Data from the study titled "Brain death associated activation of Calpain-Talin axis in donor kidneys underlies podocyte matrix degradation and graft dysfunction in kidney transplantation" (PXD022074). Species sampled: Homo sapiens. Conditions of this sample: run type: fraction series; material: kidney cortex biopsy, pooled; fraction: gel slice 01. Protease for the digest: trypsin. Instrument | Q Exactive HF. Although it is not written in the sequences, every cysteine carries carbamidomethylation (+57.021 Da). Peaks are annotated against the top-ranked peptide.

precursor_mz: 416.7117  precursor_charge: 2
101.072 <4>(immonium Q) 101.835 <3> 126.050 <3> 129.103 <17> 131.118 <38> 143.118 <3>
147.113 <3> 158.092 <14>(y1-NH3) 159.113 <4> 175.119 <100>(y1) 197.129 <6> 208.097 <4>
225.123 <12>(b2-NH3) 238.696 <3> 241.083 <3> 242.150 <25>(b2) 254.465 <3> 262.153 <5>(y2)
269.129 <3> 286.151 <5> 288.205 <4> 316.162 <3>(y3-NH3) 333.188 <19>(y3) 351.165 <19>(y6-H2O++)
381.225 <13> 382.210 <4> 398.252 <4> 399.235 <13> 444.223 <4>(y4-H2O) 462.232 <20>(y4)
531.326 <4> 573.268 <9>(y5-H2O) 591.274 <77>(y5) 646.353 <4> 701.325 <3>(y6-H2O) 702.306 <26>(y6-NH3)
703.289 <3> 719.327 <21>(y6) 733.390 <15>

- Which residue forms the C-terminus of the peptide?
  The residue is arginine (R).

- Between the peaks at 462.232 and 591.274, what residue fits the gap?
  With a residue mass of 129.043, glutamate (E) matches the gap of 129.042.

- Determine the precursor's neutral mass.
  Subtract 1.00728 from the m/z and multiply the result by 2: 831.409 Da.

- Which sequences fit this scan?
  - LQEEASR, 0.99

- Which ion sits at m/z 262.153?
  At m/z 262.153: y2, corresponding to the last 2 residues (SR), charge 1+.

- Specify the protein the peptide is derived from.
  Nesprin-1 (SYNE1, Q8NF91), residues 5715 to 5721.

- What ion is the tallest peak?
  That's y1 at m/z 175.119, in other words the last residue (R), charge 1+.